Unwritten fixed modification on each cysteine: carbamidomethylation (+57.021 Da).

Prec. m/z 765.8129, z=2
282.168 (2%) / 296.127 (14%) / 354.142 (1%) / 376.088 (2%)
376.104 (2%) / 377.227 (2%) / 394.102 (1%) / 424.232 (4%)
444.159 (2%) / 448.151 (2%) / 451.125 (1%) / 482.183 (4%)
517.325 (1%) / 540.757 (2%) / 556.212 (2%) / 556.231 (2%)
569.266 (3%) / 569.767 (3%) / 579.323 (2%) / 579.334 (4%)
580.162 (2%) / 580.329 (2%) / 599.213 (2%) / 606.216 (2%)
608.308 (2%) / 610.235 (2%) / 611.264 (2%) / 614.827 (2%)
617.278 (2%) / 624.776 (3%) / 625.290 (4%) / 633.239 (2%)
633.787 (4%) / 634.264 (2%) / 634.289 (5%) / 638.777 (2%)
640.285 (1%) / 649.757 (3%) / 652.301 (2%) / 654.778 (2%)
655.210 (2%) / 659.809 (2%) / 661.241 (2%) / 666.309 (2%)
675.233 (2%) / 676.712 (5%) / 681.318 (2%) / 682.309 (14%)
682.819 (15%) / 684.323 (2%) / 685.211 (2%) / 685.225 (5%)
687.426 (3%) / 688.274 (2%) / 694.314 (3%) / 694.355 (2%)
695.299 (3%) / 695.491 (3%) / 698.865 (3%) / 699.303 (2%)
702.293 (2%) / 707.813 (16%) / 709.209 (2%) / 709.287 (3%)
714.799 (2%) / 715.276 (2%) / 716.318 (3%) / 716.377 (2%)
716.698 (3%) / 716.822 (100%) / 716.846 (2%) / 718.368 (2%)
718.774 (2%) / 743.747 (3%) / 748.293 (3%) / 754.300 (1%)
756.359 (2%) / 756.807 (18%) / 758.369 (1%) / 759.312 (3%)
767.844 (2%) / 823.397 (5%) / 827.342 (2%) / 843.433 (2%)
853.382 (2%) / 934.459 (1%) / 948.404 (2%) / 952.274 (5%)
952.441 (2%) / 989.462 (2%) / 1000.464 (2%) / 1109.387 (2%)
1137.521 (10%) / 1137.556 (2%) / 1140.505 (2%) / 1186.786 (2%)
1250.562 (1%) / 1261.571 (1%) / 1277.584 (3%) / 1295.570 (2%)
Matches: {"S[Phospho]PEGEQEDRPGLH": "almost certain"}
Theoretical neutral mass: 1529.6148 Da
Precursor mass error: -2.3 ppm
Source protein: Lymphocyte-specific protein 1 (LSP1, P33241)
Position in protein: 111-123
Organism: Homo sapiens
Precursor neutral mass: 1529.611 Da
Assigned peaks:
296.127 b3-H3PO4
376.088 b3-H2O
394.102 b3
451.125 b4
482.183 b5-H3PO4
540.757 y9++
569.266 y10++
569.767 y10++ isotope
579.334 y5
580.162 b5
610.235 b6-H3PO4
624.776 y11-H2O++
633.787 y11++
634.289 y11++ isotope
682.309 y12++
688.274 b12++
694.355 y6
716.822 precursor-H3PO4++
756.807 precursor-H2O++
823.397 y7
1137.521 y10
1277.584 b12-H3PO4

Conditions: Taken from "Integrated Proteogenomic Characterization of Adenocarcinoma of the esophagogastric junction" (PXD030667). The biological source of the sample is Homo sapiens. The protease here was trypsin. Mass spectrometer used: autoflex.